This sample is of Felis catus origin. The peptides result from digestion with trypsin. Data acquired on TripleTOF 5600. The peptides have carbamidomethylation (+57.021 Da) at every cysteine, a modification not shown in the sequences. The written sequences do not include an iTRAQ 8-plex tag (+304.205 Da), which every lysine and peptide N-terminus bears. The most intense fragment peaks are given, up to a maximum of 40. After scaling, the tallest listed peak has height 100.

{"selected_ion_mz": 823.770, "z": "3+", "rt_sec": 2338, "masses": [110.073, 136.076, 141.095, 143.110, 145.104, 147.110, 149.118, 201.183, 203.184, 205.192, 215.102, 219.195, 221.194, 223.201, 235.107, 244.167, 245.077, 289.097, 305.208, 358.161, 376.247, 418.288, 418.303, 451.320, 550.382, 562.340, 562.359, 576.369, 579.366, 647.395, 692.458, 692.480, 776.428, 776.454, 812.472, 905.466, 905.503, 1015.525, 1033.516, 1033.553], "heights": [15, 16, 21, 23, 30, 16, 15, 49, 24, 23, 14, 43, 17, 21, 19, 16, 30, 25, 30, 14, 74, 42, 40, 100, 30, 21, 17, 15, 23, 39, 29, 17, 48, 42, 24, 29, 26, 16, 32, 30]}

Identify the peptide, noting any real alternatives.
LTGAEEQCQVDELLQK (0.99)

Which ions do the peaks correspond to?
451.320: y_1
579.366: y_2
692.458: y_3
418.303: b_1
576.369: b_3
647.395: b_4
776.454: b_5
905.503: b_6
1033.553: b_7
562.359: y_2-NH3
1015.525: b_7-H2O
358.161: internal-DEL

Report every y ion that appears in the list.
y1, y2 and y3.

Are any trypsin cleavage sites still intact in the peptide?
No site was missed.

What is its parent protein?
AIG1-type G domain-containing protein (GIMAP8, A0ABI8AA40), residues 423 to 438.

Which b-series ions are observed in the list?
b1, b3, b4, b5, b6 and b7.